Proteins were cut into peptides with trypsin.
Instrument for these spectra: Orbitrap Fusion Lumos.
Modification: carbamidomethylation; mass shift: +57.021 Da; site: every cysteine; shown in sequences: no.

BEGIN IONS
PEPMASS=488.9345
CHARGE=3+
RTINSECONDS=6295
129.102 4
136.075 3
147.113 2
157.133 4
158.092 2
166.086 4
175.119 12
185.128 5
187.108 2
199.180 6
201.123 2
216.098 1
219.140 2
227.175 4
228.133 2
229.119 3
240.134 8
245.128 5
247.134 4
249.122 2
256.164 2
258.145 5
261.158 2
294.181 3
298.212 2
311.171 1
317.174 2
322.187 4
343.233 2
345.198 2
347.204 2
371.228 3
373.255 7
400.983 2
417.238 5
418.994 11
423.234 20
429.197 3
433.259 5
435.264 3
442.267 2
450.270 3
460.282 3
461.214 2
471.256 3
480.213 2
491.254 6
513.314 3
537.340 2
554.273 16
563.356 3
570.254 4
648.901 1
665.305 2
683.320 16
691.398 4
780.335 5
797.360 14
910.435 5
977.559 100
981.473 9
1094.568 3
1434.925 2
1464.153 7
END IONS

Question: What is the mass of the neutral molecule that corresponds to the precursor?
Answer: Neutral mass = 3 × (m/z − 1.00728) = 1463.782 Da.

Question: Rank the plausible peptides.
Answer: GSLILALNEMTFR
Confidence in the match: 0.99

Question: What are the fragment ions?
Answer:
m/z 158.092: y1-NH3
m/z 175.119: y1
m/z 240.134: b3-H2O
m/z 258.145: b3
m/z 298.212: internal ILA
m/z 322.187: y2
m/z 343.233: a4
m/z 371.228: b4
m/z 423.234: y3
m/z 537.340: b6-H2O
m/z 554.273: y4
m/z 665.305: y5-H2O
m/z 683.320: y5
m/z 780.335: y6-NH3
m/z 797.360: y6
m/z 910.435: y7
m/z 981.473: y8
m/z 1094.568: y9

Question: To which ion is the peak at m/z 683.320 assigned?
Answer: m/z 683.320 is assigned as y5, that is, the last 5 residues (EMTFR), charge 1+.

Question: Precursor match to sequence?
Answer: m/z calculated: 488.9342. Resulting error: +0.7 ppm.